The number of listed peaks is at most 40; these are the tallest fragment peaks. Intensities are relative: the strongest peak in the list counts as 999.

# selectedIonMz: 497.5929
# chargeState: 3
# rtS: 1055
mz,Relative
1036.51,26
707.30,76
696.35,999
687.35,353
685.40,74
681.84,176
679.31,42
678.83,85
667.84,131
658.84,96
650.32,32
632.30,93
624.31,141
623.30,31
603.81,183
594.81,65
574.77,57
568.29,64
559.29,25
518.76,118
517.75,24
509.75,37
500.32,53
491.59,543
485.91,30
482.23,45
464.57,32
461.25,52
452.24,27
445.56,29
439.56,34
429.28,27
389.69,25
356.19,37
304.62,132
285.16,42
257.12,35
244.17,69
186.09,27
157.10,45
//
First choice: VGQAVDVVGQAGKPK + a calcium ion in place of two protons (+37.947 Da) (site open) (prob. 90%)
Protein match: 26S proteasome non-ATPase regulatory subunit 2 (PSMD2, Q13200) | Organism: Homo sapiens
Peak assignments: 696.35 = y14²⁺, 491.59 = precursor-H2O³⁺, 687.35 = y14-H2O²⁺, 603.81 = y12²⁺, 624.31 = b13²⁺, 667.84 = y13²⁺, 518.76 = y10²⁺, 658.84 = y13-H2O²⁺, 707.30 = b7, 685.40 = y7, 244.17 = y2, 594.81 = y12-H2O²⁺, 568.29 = y11²⁺, 500.32 = y5, 157.10 = b2, 285.16 = b3, 679.31 = a7, 356.19 = b4, 509.75 = y10-H2O²⁺, 257.12 = GQA internal, 464.57 = y14³⁺, 445.56 = y13³⁺, 186.09 = GQ internal, 429.28 = y4, 1036.51 = y10, 559.29 = y11-H2O²⁺

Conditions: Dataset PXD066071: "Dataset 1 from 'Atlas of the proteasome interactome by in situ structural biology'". The analysed material came from Homo sapiens. Recorded for this sample: treatment: in situ SDA crosslinking with UV; fraction: SEC fraction 10. The protease here was trypsin. Mass spectrometer: Orbitrap Eclipse.